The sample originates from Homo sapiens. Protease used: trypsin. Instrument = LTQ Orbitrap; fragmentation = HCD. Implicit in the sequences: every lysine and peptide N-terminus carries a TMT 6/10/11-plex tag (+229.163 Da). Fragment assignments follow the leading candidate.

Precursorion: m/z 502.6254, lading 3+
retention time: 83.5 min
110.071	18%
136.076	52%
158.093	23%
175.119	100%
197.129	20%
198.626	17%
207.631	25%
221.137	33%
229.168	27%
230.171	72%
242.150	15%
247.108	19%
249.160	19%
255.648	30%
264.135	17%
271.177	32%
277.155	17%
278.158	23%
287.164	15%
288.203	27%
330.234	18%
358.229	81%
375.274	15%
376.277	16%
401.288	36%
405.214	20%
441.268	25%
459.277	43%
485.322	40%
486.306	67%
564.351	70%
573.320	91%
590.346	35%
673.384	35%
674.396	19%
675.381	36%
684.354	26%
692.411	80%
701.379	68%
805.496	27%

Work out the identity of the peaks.
m/z 136.076: imm(Y)
m/z 158.093: y1-NH3
m/z 175.119: y1
m/z 230.171: cleaved tag
m/z 242.150: QL internal
m/z 249.160: YL-CO internal
m/z 271.177: y2-NH3
m/z 277.155: YL internal
m/z 288.203: y2
m/z 330.234: a1
m/z 358.229: b1
m/z 401.288: y3
m/z 405.214: LQY internal
m/z 441.268: b2-H2O
m/z 459.277: b2
m/z 564.351: y4
m/z 573.320: b3
m/z 673.384: a4
m/z 675.381: y5-NH3
m/z 684.354: b4-NH3
m/z 692.411: y5
m/z 701.379: b4
m/z 805.496: y6

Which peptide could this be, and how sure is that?
QTNQLQYLLR
Est. probability: 99%